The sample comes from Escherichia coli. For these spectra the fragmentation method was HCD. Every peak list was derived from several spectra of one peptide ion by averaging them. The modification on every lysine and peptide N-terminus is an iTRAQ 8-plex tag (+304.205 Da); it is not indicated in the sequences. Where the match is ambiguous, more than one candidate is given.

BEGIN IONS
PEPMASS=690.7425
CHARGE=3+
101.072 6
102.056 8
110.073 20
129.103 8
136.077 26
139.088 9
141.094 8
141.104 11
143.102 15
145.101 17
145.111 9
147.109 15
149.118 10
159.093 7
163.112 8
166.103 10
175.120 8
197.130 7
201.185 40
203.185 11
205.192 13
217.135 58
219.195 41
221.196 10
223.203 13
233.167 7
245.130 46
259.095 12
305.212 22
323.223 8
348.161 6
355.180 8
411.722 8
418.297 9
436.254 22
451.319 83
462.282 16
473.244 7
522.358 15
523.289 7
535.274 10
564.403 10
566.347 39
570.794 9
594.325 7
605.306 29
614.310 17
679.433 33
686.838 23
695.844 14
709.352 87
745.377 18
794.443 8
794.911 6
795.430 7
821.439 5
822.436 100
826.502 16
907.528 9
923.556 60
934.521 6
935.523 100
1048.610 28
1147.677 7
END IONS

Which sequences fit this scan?
1. MSADLLIVPFIDK [near certain, 99%]

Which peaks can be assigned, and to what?
y1 +K: 451.319
y2 +D: 566.347
y3 +I: 679.433
y4 +F: 826.502
y5 +P: 923.556
y5^2+: 462.282
b1 +M: 436.254
b2 +S: 523.289
b3 +A: 594.325
b4 +D: 709.352
b5 +L: 822.436
b6 +L: 935.523
b7 +I: 1048.610
b8 +V: 1147.677
a5: 794.443
a6: 907.528
internal-VP: 197.130
internal-PF-CO: 217.135
internal-PF: 245.130
internal-PFID: 473.244
whole tag: 305.212